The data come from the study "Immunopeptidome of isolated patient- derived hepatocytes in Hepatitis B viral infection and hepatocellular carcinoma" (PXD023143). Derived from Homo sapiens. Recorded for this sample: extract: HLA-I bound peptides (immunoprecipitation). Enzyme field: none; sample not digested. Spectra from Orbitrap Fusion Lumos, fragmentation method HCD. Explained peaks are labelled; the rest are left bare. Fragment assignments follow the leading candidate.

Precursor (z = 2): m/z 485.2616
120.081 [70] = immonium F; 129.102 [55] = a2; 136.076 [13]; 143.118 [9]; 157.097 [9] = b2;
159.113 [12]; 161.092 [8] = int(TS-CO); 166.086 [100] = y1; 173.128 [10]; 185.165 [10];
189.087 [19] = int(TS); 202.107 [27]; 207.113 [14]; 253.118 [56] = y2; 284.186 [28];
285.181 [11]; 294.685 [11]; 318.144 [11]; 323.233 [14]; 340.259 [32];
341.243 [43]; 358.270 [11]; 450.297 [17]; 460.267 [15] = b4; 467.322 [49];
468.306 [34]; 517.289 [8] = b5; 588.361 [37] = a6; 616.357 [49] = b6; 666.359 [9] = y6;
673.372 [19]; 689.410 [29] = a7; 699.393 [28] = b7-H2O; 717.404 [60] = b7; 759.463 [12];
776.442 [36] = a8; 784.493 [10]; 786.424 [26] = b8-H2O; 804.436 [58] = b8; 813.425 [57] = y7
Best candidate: GVFRGVTSF (0.99)
Mods: none
Chemical formula: C45H68N12O12
Calculated mass: 968.5080 Da
Mass error: +0.7 ppm
Bond coverage: 7 of 8
Protein match: Granzyme A (GZMA, P12544)
Protein positions: 220-228
Organism: Homo sapiens
Order taken from the database: G1-V2